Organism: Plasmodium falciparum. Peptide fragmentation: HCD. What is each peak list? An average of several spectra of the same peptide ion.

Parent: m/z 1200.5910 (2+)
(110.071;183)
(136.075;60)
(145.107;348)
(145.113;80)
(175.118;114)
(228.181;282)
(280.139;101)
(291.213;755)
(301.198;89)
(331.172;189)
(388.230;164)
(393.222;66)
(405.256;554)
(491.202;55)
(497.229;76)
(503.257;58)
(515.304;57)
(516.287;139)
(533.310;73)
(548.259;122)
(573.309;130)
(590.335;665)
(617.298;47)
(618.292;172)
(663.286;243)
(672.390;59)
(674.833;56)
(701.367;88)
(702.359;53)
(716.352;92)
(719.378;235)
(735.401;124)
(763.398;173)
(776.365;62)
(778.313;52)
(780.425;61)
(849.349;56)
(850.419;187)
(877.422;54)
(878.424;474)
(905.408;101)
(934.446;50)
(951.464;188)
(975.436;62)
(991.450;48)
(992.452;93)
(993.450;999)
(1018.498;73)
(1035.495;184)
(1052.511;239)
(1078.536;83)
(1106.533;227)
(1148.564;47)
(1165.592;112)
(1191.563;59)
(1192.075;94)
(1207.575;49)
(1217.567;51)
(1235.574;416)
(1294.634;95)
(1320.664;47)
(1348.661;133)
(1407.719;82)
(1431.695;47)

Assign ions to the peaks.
{"291.213": "y1 +K[+144.1021]", "405.256": "y2 +N", "533.310": "y3 +Q", "590.335": "y4 +G", "719.378": "y5 +E", "850.419": "y6 +M", "951.464": "y7 +T", "1052.511": "y8 +T", "1165.592": "y9 +I", "1294.634": "y10 +E", "1407.719": "y11 +I", "1035.495": "y15^2", "331.172": "b2 +[+144.1021]-AD", "491.202": "b3 +C[+57.0215]", "763.398": "b4 +K[+144.1021]", "878.424": "b5 +D", "993.450": "b6 +D", "1106.533": "b7 +I", "1235.574": "b8 +E", "618.292": "b8^2", "1348.661": "b9 +I", "674.833": "b9^2", "388.230": "y2-NH3", "515.304": "y3-H2O", "516.287": "y3-NH3", "573.309": "y4-NH3", "701.367": "y5-H2O", "1148.564": "y9-NH3", "975.436": "b6-H2O", "1217.567": "b8-H2O", "1431.695": "b10-H2O", "716.352": "b10-H2O^2", "735.401": "a4", "1078.536": "a7", "1207.575": "a8", "1320.664": "a9", "1192.075": "prec-NH3^2", "503.257": "internal-K[+144.1021]DD", "548.259": "internal-DC[+57.0215]K[+144.1021]", "663.286": "internal-DC[+57.0215]K[+144.1021]D", "145.107": "cleaved tag", "702.359": "y5-H2O iso1"}

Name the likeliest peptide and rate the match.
{"[+144.1021]-ADC[+57.0215]K[+144.1021]DDIEITTMEGQNK[+144.1021]": "99%"}